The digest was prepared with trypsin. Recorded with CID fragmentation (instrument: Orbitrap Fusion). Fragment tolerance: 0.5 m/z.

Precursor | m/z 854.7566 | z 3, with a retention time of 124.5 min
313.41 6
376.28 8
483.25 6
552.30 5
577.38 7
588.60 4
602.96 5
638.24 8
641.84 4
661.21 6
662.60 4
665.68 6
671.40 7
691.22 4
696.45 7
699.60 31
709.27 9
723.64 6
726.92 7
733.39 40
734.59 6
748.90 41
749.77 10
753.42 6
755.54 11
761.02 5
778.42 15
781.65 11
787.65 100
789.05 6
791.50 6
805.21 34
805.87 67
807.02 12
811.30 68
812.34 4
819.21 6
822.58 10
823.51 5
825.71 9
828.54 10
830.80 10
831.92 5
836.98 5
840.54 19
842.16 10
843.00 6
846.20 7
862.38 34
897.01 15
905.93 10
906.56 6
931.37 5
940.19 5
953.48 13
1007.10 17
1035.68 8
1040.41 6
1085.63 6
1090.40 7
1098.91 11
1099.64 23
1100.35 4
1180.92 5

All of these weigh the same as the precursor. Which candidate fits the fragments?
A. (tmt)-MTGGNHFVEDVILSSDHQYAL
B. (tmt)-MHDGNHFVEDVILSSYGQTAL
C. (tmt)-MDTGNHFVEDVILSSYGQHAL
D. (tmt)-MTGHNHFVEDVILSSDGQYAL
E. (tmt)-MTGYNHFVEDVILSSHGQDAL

D
Matched b and y ions: 3 for A, 3 for B, 3 for C, 13 for D and 3 for E.

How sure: high
Fragment annotation: [(577.38, "b8^2"), (638.24, "b4-18"), (641.84, "b9^2"), (699.60, "b10^2"), (733.39, "b18^3"), (748.90, "b11^2"), (787.65, "b19^3"), (805.87, "b12^2"), (811.30, "b20^3"), (840.54, "y8"), (862.38, "b13^2"), (905.93, "b14^2"), (953.48, "y9"), (1098.91, "b18^2")]